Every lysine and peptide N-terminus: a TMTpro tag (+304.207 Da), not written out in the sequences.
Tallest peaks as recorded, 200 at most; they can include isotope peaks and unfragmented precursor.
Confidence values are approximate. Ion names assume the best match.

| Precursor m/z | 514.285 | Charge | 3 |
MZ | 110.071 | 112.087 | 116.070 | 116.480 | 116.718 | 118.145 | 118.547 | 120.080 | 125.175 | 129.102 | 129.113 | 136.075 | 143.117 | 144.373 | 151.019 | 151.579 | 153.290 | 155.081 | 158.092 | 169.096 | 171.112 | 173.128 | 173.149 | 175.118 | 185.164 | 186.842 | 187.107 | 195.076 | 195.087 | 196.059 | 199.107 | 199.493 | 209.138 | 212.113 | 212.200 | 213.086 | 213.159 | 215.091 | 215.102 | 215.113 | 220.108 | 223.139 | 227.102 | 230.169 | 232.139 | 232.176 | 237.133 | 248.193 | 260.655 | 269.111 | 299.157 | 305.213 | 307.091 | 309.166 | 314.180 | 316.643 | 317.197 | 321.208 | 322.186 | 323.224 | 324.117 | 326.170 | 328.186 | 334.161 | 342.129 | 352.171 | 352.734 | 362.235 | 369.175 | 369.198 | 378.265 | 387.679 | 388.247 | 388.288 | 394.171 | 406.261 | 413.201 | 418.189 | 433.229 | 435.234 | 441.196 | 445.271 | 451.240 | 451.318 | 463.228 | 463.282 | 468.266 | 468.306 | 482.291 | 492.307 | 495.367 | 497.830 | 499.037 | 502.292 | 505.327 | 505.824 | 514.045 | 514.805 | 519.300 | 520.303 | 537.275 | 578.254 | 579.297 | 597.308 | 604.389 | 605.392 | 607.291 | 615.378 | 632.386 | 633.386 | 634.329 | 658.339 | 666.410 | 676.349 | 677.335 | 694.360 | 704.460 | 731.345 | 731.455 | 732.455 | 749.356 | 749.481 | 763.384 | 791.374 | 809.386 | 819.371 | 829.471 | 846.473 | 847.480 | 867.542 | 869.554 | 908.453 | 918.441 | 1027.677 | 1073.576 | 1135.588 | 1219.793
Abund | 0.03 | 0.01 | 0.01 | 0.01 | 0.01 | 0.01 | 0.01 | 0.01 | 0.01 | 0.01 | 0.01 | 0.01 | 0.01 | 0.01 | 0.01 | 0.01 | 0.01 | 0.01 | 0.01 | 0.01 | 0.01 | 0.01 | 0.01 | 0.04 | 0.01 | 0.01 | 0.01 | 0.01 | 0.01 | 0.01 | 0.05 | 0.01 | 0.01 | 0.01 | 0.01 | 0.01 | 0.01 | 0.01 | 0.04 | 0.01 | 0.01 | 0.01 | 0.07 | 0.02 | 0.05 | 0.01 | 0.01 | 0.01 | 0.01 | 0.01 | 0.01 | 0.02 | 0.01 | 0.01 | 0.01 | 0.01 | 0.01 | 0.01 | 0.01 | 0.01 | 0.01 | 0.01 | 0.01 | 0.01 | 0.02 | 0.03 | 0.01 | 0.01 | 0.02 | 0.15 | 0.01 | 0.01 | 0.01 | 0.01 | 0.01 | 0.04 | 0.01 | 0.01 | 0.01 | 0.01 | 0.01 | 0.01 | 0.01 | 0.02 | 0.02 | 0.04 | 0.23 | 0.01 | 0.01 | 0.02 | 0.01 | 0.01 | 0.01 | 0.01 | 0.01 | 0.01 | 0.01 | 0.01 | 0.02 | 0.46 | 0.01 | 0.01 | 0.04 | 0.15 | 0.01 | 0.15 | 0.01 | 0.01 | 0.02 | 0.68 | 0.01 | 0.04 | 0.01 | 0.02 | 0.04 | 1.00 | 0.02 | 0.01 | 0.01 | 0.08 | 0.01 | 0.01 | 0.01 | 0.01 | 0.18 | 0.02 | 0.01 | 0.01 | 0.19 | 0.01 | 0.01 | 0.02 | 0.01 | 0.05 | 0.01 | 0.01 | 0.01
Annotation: y(1) +R = 175.118; y(2) +G = 232.139; y(3) +H = 369.198; y(4) +V = 468.266; y(5) +E = 597.308; y(5)²⁺ = 299.157; y(6) +P = 694.360; y(7) +D = 809.386; y(8) +V = 908.453; y(11) +GGL = 1135.588; b(1) +T = 406.261; b(2) +G = 463.282; b(3) +G = 520.303; b(4) +L = 633.386; b(5) +V = 732.455; b(6) +D = 847.480; b(8) +PE = 1073.576; y(1)-NH3 = 158.092; y(2)-NH3 = 215.113; y(3)-NH3 = 352.171; y(4)-NH3 = 451.240; y(5)-H2O = 579.297; y(6)-H2O = 676.349; y(6)-NH3 = 677.335; y(7)-H2O = 791.374; b(2)-H2O = 445.271; b(3)-H2O = 502.292; b(4)-H2O = 615.378; b(6)-H2O = 829.471; a(1) = 378.265; a(3) = 492.307; a(4) = 605.392; a(5) = 704.460; GL-CO internal = 143.117; GL internal = 171.112; LV-CO internal = 185.164; VD-CO internal = 187.107; HG internal = 195.087; PE-CO internal = 199.107; VH-CO internal = 209.138; DP internal = 213.086; LV internal = 213.159; VD internal = 215.102; PE internal = 227.102; VH internal = 237.133; DPE-H2O internal = 324.117; PEV internal = 326.170; LVD internal = 328.186; DPE internal = 342.129; VDPE internal = 441.196; PEVH internal = 463.228; imm H = 110.071; imm R-NH3 = 112.087; imm R = 129.113; intact tag = 305.213
Candidates:
1. TGGLVDPEVHGR - very high, 99%
Cleavages seen: 11 of 11
Protein: Desmoplakin (Dsp, E9Q557)
Location: 2745-2756
Protein's organism: Mus musculus
Specificity: one end was not made by the enzyme

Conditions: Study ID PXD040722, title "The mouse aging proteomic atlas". Sample: Mus musculus. The sample: strain: C57BL/6J; genotype: wild type; mixed in run: ages 6, 15, 24 and 30 months. The proteins were cleaved with trypsin. Acquired on Orbitrap Fusion Lumos.